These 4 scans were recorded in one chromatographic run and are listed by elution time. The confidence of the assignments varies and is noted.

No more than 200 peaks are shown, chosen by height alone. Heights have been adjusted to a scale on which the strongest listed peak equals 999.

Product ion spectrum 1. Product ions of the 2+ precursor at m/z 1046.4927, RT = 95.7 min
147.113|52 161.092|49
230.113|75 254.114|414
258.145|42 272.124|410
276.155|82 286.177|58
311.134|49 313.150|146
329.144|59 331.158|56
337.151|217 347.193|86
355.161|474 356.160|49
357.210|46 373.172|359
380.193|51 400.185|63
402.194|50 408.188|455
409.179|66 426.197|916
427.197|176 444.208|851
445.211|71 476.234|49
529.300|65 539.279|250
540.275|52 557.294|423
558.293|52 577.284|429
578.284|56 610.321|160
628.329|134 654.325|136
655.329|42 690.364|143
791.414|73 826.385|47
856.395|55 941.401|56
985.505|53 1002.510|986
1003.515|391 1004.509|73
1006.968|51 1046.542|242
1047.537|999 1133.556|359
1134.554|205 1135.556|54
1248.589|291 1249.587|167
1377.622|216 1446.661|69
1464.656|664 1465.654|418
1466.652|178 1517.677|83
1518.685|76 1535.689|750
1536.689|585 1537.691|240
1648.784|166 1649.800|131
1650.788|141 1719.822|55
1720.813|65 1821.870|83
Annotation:
m/z 147.113: y1 +K
m/z 276.155: y2 +E
m/z 347.193: y3 +A
m/z 476.234: y4 +E
m/z 577.284: y5 +T
m/z 690.364: y6 +L
m/z 791.414: y7 +T
m/z 1002.510: y9 +PN
m/z 1133.556: y10 +M
m/z 1248.589: y11 +D
m/z 1377.622: y12 +E
m/z 1464.656: y13 +S
m/z 1535.689: y14 +A
m/z 1648.784: y15 +I
m/z 1719.822: y16 +A
m/z 272.124: b2 +(+42.01)-TQ
m/z 373.172: b3 +T
m/z 444.208: b4 +A
m/z 557.294: b5 +I
m/z 628.329: b6 +A
m/z 258.145: y2-H2O
m/z 1517.677: y14-H2O
m/z 254.114: b2-H2O
m/z 355.161: b3-H2O
m/z 426.197: b4-H2O
m/z 539.279: b5-H2O
m/z 610.321: b6-H2O
m/z 826.385: b8-H2O
m/z 529.300: a5
m/z 230.113: int(QT)
m/z 286.177: int(TAI)
m/z 313.150: int(PNT)
m/z 427.197: b4-H2O 13C
m/z 445.211: b4 13C
m/z 558.293: b5 13C
m/z 578.284: y5 13C
m/z 1003.515: y9 13C
m/z 1004.509: y9 13C2
m/z 1134.554: y10 13C
m/z 1135.556: y10 13C2
m/z 1249.587: y11 13C
m/z 1465.654: y13 13C
m/z 1466.652: y13 13C2
m/z 1518.685: y14-H2O 13C
m/z 1536.689: y14 13C
m/z 1537.691: y14 13C2
m/z 1649.800: y15 13C
m/z 1720.813: y16 13C
Plausible peptides:
#1 (+42.01)-TQTAIASEDMPNTLTEAEK (90%)
Explained intensity: 79%; Backbone bonds with an ion: 16 of 18; Residues whose order the peaks leave open: T1-Q2, P11-N12

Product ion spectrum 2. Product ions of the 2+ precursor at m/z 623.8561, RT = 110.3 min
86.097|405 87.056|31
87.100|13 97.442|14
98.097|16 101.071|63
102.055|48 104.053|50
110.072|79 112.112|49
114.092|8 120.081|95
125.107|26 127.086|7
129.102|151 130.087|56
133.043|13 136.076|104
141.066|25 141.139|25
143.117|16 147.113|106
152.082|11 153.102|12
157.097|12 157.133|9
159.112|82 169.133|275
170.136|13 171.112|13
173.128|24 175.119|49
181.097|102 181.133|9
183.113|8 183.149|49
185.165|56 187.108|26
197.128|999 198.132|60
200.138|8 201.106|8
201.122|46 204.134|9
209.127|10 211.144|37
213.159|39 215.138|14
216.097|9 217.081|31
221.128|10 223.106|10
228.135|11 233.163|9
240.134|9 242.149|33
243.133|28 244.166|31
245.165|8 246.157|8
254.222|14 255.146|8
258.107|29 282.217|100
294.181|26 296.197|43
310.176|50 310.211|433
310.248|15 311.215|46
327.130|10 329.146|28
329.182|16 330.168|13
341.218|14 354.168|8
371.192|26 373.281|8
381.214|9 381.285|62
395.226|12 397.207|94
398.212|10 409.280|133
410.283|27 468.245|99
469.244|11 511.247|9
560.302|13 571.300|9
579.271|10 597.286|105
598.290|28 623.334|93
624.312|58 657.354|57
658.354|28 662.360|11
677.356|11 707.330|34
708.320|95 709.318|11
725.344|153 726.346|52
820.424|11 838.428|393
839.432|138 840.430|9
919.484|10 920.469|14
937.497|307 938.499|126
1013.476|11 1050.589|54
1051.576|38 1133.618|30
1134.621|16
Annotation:
m/z 147.113: y1 +K
m/z 310.176: y2 +Y
m/z 397.207: y3 +S
m/z 468.245: y4 +A
m/z 597.286: y5 +E
m/z 725.344: y6 +Q
m/z 838.428: y7 +L
m/z 937.497: y8 +V
m/z 1050.589: y9 +I
m/z 197.128: b2 +(+26.02)-LG
m/z 310.211: b3 +I
m/z 409.280: b4 +V
m/z 129.102: y1-H2O
m/z 130.087: y1-NH3
m/z 579.271: y5-H2O
m/z 707.330: y6-H2O
m/z 708.320: y6-NH3
m/z 354.168: y6-H2O 2+
m/z 820.424: y7-H2O
m/z 919.484: y8-H2O
m/z 920.469: y8-NH3
m/z 112.112: a1
m/z 169.133: a2
m/z 282.217: a3
m/z 381.285: a4
m/z 143.117: int(GI-CO)
m/z 171.112: int(GI)
m/z 185.165: int(IV-CO)
m/z 213.159: int(IV)
m/z 242.149: int(LQ)
m/z 258.107: int(QE)
m/z 329.146: int(QEA)
m/z 341.218: int(VLQ)
m/z 371.192: int(LQE)
m/z 86.097: L/I immonium
m/z 101.071: Q immonium
m/z 102.055: E immonium
m/z 136.076: Y immonium
m/z 87.100: L/I immonium 13C
m/z 170.136: a2 13C
m/z 198.132: b2 13C
m/z 311.215: b3 13C
m/z 398.212: y3 13C
m/z 410.283: b4 13C
m/z 469.244: y4 13C
m/z 598.290: y5 13C
m/z 709.318: y6-NH3 13C
m/z 726.346: y6 13C
m/z 839.432: y7 13C
m/z 840.430: y7 13C2
m/z 938.499: y8 13C
Plausible peptides:
#1 (+26.02)-LGIVLQEASYK (85%)
Explained intensity: 76%; Backbone bonds with an ion: 9 of 10; Residues whose order the peaks leave open: L1-G2

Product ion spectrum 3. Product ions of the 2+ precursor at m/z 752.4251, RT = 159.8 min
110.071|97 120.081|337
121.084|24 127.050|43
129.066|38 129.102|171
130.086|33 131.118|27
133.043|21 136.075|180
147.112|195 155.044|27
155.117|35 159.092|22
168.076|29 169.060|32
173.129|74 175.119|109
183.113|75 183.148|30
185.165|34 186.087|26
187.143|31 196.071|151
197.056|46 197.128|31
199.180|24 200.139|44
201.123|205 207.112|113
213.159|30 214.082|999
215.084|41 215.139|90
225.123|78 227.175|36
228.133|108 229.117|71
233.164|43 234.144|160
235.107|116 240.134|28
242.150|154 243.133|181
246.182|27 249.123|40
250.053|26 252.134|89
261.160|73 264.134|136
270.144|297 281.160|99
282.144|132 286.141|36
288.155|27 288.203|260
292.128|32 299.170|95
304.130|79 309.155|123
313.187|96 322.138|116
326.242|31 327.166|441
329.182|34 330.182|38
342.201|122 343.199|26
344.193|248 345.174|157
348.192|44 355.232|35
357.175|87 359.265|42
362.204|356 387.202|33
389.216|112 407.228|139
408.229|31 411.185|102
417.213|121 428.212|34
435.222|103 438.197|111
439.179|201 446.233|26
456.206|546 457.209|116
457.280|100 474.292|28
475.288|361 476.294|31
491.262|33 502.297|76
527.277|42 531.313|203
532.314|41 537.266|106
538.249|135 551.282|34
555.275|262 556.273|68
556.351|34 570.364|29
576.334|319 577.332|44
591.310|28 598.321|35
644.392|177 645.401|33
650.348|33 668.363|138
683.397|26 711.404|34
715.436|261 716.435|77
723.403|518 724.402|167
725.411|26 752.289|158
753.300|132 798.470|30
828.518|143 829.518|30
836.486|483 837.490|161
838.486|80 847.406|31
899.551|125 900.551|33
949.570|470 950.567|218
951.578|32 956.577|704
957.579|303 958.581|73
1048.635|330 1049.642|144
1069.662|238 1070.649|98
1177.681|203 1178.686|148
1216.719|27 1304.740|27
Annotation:
m/z 147.112: y1 +K
m/z 234.144: y2 +S
m/z 362.204: y3 +Q
m/z 475.288: y4 +I
m/z 576.334: y5 +T
m/z 723.403: y6 +F
m/z 836.486: y7 +L
m/z 949.570: y8 +L
m/z 1048.635: y9 +V
m/z 1177.681: y10 +E
m/z 214.082: b2 +(+42.01)-GN
m/z 327.166: b3 +L
m/z 456.206: b4 +E
m/z 555.275: b5 +V
m/z 668.363: b6 +L
m/z 129.102: y1-H2O
m/z 130.086: y1-NH3
m/z 344.193: y3-H2O
m/z 345.174: y3-NH3
m/z 457.280: y4-H2O
m/z 196.071: b2-H2O
m/z 197.056: b2-NH3
m/z 309.155: b3-H2O
m/z 438.197: b4-H2O
m/z 439.179: b4-NH3
m/z 537.266: b5-H2O
m/z 538.249: b5-NH3
m/z 650.348: b6-H2O
m/z 186.087: a2
m/z 299.170: a3
m/z 428.212: a4
m/z 185.165: int(VL-CO)
m/z 187.143: int(TI-CO)
m/z 197.128: int(TI-H2O)
m/z 199.180: int(LL-CO)
m/z 200.139: int(NL-CO)
m/z 201.123: int(EV-CO)
m/z 213.159: int(VL)
m/z 215.139: int(TI)
m/z 225.123: int(LE-H2O)
m/z 227.175: int(LL)
m/z 228.133: int(NL)
m/z 229.117: int(EV)
m/z 233.164: int(LF-CO)
m/z 242.150: int(IQ)
m/z 243.133: int(LE)
m/z 249.123: int(FT)
m/z 261.160: int(LF)
m/z 326.242: int(VLL)
m/z 329.182: int(IQS)
m/z 342.201: int(LEV)
m/z 343.199: int(TIQ)
m/z 357.175: int(NLE)
m/z 120.081: F immonium
m/z 121.084: F immonium 13C
m/z 215.084: b2 13C
m/z 457.209: b4 13C
m/z 476.294: y4 13C
m/z 556.273: b5 13C
m/z 577.332: y5 13C
m/z 724.402: y6 13C
m/z 725.411: y6 13C2
m/z 837.490: y7 13C
m/z 838.486: y7 13C2
m/z 950.567: y8 13C
m/z 951.578: y8 13C2
m/z 1049.642: y9 13C
m/z 1178.686: y10 13C
Plausible peptides:
#1 (+42.01)-GNLEVLLFTIQSK (45%)

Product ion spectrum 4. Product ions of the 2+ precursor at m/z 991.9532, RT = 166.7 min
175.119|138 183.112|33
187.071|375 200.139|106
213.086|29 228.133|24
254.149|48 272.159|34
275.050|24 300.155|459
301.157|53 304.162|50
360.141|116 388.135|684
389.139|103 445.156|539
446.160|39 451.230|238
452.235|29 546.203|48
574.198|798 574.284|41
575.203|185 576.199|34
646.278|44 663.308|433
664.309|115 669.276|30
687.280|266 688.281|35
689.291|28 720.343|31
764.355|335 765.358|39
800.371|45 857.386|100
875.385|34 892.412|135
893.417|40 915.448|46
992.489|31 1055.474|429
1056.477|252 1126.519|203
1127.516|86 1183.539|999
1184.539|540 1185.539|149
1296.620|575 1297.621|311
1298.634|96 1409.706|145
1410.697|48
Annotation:
m/z 175.119: y1 +R
m/z 304.162: y2 +E
m/z 451.230: y3 +F
m/z 663.308: y5 +PD
m/z 764.355: y6 +T
m/z 892.412: y7 +Q
m/z 1055.474: y8 +Y
m/z 1126.519: y9 +A
m/z 1183.539: y10 +G
m/z 1296.620: y11 +L
m/z 1409.706: y12 +I
m/z 275.050: b2 +C(+39.99)M
m/z 388.135: b3 +L
m/z 445.156: b4 +G
m/z 574.198: b5 +E
m/z 687.280: b6 +I
m/z 800.371: b7 +L
m/z 857.386: b8 +G
m/z 646.278: y5-NH3
m/z 875.385: y7-NH3
m/z 669.276: b6-H2O
m/z 360.141: a3
m/z 546.203: a5
m/z 187.071: int(GE)
m/z 213.086: int(PD)
m/z 300.155: int(LGE)
m/z 301.157: int(LGE) 13C
m/z 389.139: b3 13C
m/z 446.160: b4 13C
m/z 452.235: y3 13C
m/z 575.203: b5 13C
m/z 664.309: y5 13C
m/z 688.281: b6 13C
m/z 689.291: b6 13C2
m/z 765.358: y6 13C
m/z 893.417: y7 13C
m/z 1056.477: y8 13C
m/z 1127.516: y9 13C
m/z 1184.539: y10 13C
m/z 1185.539: y10 13C2
m/z 1297.621: y11 13C
m/z 1298.634: y11 13C2
Plausible peptides:
#1 C(+39.99)MLGEILGAYQTPDFER (75%)

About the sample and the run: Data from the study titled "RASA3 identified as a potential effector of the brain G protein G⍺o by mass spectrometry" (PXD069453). The sample under study is from Mus musculus. Sample details: material: whole brain lysate immunoprecipitate; treatment: control IgG IP; extract: gel plug in-gel tryptic digest. The digest was prepared with trypsin. The mass spectrometer was Q Exactive Plus.